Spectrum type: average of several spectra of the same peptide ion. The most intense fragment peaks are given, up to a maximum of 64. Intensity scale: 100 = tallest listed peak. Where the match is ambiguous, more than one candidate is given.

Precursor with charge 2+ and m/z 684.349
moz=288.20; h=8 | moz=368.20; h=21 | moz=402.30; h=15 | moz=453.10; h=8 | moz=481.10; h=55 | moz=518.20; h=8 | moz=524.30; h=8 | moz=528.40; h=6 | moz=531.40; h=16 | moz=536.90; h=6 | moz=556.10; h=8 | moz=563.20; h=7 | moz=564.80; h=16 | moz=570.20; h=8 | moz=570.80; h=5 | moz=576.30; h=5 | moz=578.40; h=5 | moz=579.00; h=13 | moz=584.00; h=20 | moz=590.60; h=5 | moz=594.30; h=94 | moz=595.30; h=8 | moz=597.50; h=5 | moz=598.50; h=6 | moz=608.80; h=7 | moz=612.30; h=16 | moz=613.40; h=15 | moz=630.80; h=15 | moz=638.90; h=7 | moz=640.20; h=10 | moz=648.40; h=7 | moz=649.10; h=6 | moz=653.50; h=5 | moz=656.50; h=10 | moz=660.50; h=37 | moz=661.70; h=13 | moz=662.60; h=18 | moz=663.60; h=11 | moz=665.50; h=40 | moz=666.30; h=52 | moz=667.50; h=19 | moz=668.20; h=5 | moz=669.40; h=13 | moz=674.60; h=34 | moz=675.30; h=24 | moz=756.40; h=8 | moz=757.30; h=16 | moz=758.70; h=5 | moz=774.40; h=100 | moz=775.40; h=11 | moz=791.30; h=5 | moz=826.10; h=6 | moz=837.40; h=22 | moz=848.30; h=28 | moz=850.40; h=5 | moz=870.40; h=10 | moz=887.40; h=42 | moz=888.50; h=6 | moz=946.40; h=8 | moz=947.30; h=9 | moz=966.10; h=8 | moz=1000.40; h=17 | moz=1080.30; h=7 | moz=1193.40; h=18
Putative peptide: Q[-17.0265]QQLLNEENLR (prob. 0.99)
Modifications: cyclisation to pyroglutamate on Q1
Order taken from the database: Q1-Q2
Annotated peaks: y6+ (774.40), b5+ (594.30), b4+ (481.10), y7+ (887.40), y5+ (660.50), precursor-H2O++ (675.30), b7+ (837.40), b3+ (368.20), b10+ (1193.40), y8+ (1000.40), y4+ (531.40), y9++ (564.80), y6-NH3+ (757.30), y3+ (402.30), y6+ isotope (775.40), y7-NH3+ (870.40), b5+ isotope (595.30), y2+ (288.20), a4+ (453.10), y6-H2O+ (756.40), b9+ (1080.30), y7+ isotope (888.50), b5-H2O+ (576.30)

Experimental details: organism=Rattus norvegicus. MS2 fragmentation method: CID. Expect fragment mass errors of up to 0.5 m/z.